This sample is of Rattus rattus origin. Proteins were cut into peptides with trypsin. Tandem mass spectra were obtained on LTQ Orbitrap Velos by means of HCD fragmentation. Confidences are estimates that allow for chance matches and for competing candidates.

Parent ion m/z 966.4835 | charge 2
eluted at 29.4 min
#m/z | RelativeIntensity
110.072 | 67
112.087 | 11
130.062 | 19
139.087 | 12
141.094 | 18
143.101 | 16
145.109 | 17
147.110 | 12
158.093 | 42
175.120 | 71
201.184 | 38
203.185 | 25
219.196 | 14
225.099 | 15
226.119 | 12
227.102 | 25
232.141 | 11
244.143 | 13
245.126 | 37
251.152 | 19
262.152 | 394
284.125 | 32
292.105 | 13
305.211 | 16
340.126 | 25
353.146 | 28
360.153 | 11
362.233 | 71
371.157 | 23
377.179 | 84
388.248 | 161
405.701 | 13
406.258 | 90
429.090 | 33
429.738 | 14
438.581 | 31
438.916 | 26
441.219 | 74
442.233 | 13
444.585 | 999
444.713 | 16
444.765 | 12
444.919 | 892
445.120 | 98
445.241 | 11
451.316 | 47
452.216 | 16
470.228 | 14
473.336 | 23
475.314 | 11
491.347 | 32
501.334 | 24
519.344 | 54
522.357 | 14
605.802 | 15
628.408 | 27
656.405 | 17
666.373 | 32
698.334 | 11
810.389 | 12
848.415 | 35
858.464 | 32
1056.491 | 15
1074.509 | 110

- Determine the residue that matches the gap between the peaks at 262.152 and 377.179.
  Gap 115.027: aspartate (D), residue mass 115.027.

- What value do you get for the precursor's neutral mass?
  1930.952 Da, which is the difference m/z − 1.00728 multiplied by 2.

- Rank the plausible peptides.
  #1 (itraq8)-TLHSDPEGSVIDDSR - 99%

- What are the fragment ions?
  110.072 (imm H), 112.087 (imm R-NH3), 158.093 (y1-NH3), 175.120 (y1), 244.143 (y2-H2O), 245.126 (y2-NH3), 262.152 (y2), 284.125 (internal PEG), 305.211 (whole tag), 340.126 (internal HSD), 360.153 (y3-NH3), 371.157 (internal PEGS), 377.179 (y3), 406.258 (b1), 470.228 (internal PEGSV), 491.347 (a2), 501.334 (b2-H2O), 519.344 (b2), 605.802 (b9-H2O 2+), 628.408 (a3), 656.405 (b3), 848.415 (y8), 858.464 (b5), 1056.491 (y10-H2O), 1074.509 (y10)